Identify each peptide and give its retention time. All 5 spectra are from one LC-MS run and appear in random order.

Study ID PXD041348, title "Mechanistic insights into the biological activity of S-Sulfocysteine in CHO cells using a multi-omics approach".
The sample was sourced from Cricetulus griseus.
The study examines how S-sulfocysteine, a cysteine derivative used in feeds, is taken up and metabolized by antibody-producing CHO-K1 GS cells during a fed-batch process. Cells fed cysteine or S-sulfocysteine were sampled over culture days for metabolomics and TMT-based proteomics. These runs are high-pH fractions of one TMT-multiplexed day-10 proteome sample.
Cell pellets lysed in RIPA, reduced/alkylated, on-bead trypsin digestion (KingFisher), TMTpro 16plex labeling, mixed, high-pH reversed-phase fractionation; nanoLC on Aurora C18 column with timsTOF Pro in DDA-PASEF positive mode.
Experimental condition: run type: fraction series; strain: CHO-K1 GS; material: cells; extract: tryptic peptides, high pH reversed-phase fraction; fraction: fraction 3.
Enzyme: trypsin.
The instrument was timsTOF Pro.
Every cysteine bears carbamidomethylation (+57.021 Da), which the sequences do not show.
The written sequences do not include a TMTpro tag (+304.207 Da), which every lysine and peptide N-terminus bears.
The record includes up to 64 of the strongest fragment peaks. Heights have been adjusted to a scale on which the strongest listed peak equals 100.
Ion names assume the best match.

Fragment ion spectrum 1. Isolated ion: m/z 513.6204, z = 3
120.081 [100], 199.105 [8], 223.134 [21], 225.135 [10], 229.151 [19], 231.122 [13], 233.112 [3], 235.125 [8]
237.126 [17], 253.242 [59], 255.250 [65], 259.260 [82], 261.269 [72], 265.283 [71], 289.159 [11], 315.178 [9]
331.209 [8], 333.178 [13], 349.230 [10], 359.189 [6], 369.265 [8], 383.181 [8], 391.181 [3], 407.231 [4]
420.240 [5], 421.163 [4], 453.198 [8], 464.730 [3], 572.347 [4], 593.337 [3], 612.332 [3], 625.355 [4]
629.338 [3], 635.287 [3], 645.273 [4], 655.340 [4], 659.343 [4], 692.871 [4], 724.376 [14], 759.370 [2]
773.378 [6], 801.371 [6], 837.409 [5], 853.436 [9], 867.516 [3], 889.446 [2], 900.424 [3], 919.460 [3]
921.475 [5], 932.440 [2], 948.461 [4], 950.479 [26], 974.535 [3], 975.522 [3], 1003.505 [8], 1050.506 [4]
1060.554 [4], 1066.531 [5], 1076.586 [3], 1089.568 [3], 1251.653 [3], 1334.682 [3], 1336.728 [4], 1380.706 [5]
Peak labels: 593.337 = y5, 724.376 = y6, 853.436 = y7, 950.479 = y8, 1251.653 = b8, 1089.568 = y9-NH3, 572.347 = b2-NH3, 120.081 = F immonium
Peptide: QRPEMGTFLR
Chance of being right: 0.98
Close rivals: none in contention
RT: 74.6 min

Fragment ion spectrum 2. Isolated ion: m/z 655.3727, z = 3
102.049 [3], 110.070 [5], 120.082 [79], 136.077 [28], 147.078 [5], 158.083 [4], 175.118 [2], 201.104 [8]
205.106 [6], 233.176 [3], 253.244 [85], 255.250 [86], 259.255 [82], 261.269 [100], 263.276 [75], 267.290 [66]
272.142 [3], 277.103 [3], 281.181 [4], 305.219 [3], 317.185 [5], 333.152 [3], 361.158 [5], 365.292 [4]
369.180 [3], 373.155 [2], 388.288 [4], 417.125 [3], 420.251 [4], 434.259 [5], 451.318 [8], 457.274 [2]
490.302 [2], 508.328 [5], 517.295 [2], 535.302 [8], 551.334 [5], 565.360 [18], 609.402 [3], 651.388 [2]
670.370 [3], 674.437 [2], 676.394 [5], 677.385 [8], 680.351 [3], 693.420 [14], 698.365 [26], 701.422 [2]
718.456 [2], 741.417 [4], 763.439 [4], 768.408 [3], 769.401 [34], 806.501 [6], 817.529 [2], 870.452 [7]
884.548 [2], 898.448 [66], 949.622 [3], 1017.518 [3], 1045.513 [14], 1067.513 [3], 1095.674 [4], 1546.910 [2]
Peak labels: 451.318 = y1, 565.360 = y2, 693.420 = y3, 806.501 = y4, 434.259 = b1, 535.302 = b2, 698.365 = b3, 769.401 = b4, 898.448 = b5, 1045.513 = b6, 676.394 = y3-NH3, 517.295 = b2-H2O, 680.351 = b3-H2O, 670.370 = a3, 870.452 = a5, 1017.518 = a6, 120.082 = F immonium, 136.077 = Y immonium
Peptide: ETYAEFLLQNK
Chance of being right: 0.99
Close rivals: none in contention
RT: 133.3 min

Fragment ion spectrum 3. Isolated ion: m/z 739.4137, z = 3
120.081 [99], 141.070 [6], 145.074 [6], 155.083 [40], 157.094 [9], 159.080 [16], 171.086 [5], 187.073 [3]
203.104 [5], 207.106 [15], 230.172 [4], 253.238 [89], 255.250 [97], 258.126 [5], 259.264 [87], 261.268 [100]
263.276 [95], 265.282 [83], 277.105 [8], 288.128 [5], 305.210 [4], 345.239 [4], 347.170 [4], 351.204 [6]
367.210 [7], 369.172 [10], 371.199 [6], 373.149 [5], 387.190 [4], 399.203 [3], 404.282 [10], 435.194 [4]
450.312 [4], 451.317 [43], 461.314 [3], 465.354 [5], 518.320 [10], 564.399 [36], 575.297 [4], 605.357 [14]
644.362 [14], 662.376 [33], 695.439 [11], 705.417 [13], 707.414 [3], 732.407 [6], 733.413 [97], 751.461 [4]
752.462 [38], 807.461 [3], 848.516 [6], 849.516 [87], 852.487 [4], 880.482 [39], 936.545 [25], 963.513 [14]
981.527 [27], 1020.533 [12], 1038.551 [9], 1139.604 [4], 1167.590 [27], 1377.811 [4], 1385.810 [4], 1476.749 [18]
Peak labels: 451.317 = y1, 564.399 = y2, 695.439 = y3, 752.462 = y4, 849.516 = y5, 936.545 = y6, 404.282 = b1, 518.320 = b2, 605.357 = b3, 662.376 = b4, 733.413 = b5, 880.482 = b6, 981.527 = b7, 1038.551 = b8, 1167.590 = b9, 644.362 = b4-H2O, 963.513 = b7-H2O, 1020.533 = b8-H2O, 705.417 = a5, 852.487 = a6, 373.149 = int. SPGM, 399.203 = int. PGMI, 120.081 = F immonium, 305.210 = tag ion
Peptide: VNSGAFTGEISPGMIK
Chance of being right: 0.99
Close rivals: none in contention
RT: 124.9 min

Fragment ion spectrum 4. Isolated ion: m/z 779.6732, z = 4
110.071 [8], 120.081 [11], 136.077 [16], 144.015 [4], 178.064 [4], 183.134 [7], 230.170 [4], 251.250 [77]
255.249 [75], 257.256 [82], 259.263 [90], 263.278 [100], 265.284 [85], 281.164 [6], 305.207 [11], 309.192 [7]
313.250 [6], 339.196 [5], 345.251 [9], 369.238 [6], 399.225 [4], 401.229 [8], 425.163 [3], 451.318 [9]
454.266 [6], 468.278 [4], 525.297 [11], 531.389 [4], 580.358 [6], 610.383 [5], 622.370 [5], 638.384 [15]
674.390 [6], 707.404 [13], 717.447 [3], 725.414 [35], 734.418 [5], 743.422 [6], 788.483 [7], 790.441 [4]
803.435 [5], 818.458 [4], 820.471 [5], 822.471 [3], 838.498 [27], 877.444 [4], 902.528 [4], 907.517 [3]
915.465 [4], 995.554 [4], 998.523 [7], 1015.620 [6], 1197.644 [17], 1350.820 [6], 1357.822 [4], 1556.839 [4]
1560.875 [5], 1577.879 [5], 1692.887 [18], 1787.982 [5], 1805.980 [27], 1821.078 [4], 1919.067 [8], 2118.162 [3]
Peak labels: 451.318 = y1, 580.358 = y2, 743.422 = y3, 915.465 = y5, 674.390 = y6++, 1577.879 = y8, 1692.887 = y9, 1805.980 = y10, 1919.067 = y11, 995.554 = y12++, 2118.162 = y13, 468.278 = b1, 525.297 = b2, 638.384 = b3, 725.414 = b4, 838.498 = b5, 998.523 = b6, 1197.644 = b8, 1787.982 = y10-H2O, 707.404 = b4-H2O, 610.383 = a3, 136.077 = Y immonium
Peptide: YGISLCQAILDETKGDYEK
Chance of being right: 0.99
Close rivals: none in contention
RT: 146.7 min

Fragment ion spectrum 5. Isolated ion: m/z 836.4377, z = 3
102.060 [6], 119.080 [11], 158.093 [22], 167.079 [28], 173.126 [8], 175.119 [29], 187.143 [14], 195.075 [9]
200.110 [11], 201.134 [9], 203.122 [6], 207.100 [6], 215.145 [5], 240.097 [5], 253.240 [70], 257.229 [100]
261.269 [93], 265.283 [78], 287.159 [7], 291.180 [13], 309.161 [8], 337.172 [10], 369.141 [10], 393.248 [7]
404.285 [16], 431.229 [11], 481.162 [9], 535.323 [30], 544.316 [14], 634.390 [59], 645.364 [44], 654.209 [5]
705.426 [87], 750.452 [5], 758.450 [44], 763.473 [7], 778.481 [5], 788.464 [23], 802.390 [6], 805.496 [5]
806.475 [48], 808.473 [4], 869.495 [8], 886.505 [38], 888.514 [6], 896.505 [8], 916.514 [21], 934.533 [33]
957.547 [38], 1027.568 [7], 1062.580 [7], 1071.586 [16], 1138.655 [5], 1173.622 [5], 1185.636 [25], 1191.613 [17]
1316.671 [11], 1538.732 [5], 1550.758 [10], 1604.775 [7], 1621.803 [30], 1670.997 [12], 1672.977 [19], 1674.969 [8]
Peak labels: 175.119 = y1, 431.229 = y3, 544.316 = y4, 645.364 = y5, 758.450 = y6, 886.505 = y7, 957.547 = y8, 1071.586 = y9, 1185.636 = y10, 1316.671 = y11, 404.285 = b1, 535.323 = b2, 634.390 = b3, 705.426 = b4, 806.475 = b5, 934.533 = b6, 1062.580 = b7, 1550.758 = b11, 1621.803 = b12, 158.093 = y1-NH3, 869.495 = y7-NH3, 788.464 = b5-H2O, 916.514 = b6-H2O, 1173.622 = b8-H2O, 1604.775 = b12-NH3, 778.481 = a5
Peptide: VMVATQQEMNNAQLTLQQR
Chance of being right: 0.99
Close rivals: none in contention
RT: 118.9 min